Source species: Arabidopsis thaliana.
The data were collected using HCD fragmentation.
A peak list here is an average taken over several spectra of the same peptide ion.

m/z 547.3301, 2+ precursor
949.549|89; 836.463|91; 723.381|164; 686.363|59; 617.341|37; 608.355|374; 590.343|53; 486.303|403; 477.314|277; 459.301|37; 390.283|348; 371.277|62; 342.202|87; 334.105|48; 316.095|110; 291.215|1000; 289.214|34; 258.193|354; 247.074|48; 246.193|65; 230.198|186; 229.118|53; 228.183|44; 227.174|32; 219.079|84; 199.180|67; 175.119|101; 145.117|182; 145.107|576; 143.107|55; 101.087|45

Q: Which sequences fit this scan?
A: (+144.10)-LIDMSVK(+144.10)
Conf.: near certain
Other possibilities: none

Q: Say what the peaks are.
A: 291.215: y1, 145.107: intact tag, 486.303: b3, 608.355: y4, 258.193: b1, 390.283: y2, 477.314: y3, 230.198: a1, 723.381: y5, 316.095: int DMS-H2O, 836.463: y6, 219.079: int MS, 371.277: b2, 686.363: b5-H2O, 590.343: y4-H2O, 229.118: int ID, 247.074: int DM, 334.105: int DMS, 459.301: y3-H2O, 617.341: b4

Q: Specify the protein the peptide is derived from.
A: ATP synthase subunit delta, chloroplastic (ATPD, Q9SSS9), residues 209 to 215.

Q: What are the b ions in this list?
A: b1, b2, b3 and b4.